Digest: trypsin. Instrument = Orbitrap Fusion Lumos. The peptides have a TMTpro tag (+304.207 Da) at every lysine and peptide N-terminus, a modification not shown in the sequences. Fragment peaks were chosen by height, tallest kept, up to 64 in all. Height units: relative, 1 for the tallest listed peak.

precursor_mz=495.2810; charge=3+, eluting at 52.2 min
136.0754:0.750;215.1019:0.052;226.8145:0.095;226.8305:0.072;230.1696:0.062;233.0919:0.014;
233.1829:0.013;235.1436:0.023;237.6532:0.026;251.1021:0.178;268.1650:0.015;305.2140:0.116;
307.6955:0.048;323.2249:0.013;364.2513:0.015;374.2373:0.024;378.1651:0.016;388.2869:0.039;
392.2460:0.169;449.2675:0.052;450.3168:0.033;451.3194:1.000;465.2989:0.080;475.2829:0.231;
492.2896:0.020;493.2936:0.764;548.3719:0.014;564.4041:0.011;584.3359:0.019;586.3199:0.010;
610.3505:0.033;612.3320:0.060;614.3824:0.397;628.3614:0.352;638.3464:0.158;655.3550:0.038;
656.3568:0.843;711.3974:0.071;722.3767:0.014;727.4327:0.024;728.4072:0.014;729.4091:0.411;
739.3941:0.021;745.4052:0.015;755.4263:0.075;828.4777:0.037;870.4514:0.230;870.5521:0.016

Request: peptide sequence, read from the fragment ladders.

Given a precursor m/z of 495.2810 and a charge of 3+, the neutral mass equals 1482.821 Da.

With water plus a proton (19.018) as the starting point, the y ladder from the C-terminus reads:
y1 451.3194: +432.3016 = K(+304.21)
y2 614.3824: +163.0630 = Y
y3 729.4091: +115.0267 = D
y4 828.4777: +99.0686 = V
Gap between the last y ion and the whole peptide (MH+): 655.35 = residues not identified by this step

b ions read from the N-terminal end; the starting point is a proton (1.007):
b1 392.2460: +391.2387 = S with the terminal +304.21
b2 493.2936: +101.0476 = T
b3 656.3568: +163.0632 = Y
b4 755.4263: +99.0695 = V
b5 870.4514: +115.0251 = D
Going from the last b ion to the whole peptide (MH+ minus water): 595.37 = a gap consistent with K(+304.21) + Y

STYVDYK is the matched peptide, and its calculated mass is 1482.822 Da.

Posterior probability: 0.99
Fragment assignments:
136.0754,Y immonium
215.1019,int(VD)
305.2140,cleaved tag
307.6955,y2^2
364.2513,a1
378.1651,int(YVD)
392.2460,b1
451.3194,y1
465.2989,a2
475.2829,b2-18
493.2936,b2
614.3824,y2
628.3614,a3
638.3464,b3-18
656.3568,b3
711.3974,y3-18
727.4327,a4
729.4091,y3
755.4263,b4
828.4777,y4
870.4514,b5